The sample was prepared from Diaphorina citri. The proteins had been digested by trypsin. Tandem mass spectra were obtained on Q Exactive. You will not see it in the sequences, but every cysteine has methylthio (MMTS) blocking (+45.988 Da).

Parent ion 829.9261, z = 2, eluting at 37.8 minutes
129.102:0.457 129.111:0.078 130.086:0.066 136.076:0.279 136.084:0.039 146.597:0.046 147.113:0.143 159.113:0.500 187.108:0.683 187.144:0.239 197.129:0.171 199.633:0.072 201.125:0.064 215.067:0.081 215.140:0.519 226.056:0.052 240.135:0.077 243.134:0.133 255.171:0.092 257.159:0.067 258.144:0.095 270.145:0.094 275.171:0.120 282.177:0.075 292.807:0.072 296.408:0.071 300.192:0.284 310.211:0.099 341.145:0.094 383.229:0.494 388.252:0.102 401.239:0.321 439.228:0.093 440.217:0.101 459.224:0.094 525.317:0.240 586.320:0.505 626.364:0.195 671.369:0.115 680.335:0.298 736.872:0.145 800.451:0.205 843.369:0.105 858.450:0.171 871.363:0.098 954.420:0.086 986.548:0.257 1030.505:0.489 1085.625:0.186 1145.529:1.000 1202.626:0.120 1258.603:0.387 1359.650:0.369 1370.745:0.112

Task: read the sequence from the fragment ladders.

The neutral mass of the precursor (m/z 829.9261, 2+) is 1657.838 Da.

In the y series, reading runs from the C-terminus and begins at water plus a proton (19.018):
y1 147.113: +128.095 = K
y2 275.171: +128.058 = Q
y3 388.252: +113.081 = L/I
y4 525.317: +137.065 = H
y5 626.364: +101.047 = T
y7 858.450: +232.086 = perhaps M + T (order unknown)
y9 1030.505: +172.055 = perhaps D + G (order unknown)
y10 1145.529: +115.024 = D
y11 1258.603: +113.074 = L/I
y12 1359.650: +101.047 = T
From the last y ion up to MH+: 299.19 = a gap of unknown composition

Beginning at a proton (1.007), read the b ions from the N-terminus:
b2 187.108: +186.101 = perhaps S + V (order unknown)
b3 300.192: +113.084 = L/I
b4 401.239: +101.047 = T

These singly charged ions give only part of the sequence: {186.101}LTLD{172.055}{232.086}THLQK. L is written for L/I.

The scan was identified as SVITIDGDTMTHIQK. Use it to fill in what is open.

186.101: SV, 186.100 by calculation
172.055: GD, 172.048 by calculation
232.086: TM, 232.088 by calculation
Total: 1657.835 Da calculated, 1657.838 Da from the precursor.

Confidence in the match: confident
Ions assigned: 147.11 (y1), 275.17 (y2), 388.25 (y3), 525.32 (y4), 626.36 (y5), 858.45 (y7), 1030.51 (y9), 1145.53 (y10), 1258.60 (y11), 1359.65 (y12), 680.34 (y12(2+)), 736.87 (y13(2+)), 187.11 (b2), 300.19 (b3), 401.24 (b4), 129.10 (y1-18), 130.09 (y1-17), 257.16 (y2-18), 258.14 (y2-17), 282.18 (b3-18), 383.23 (b4-18), 159.11 (a2), 187.14 (internal-IT-28), 197.13 (internal-IT-18), 215.14 (internal-IT)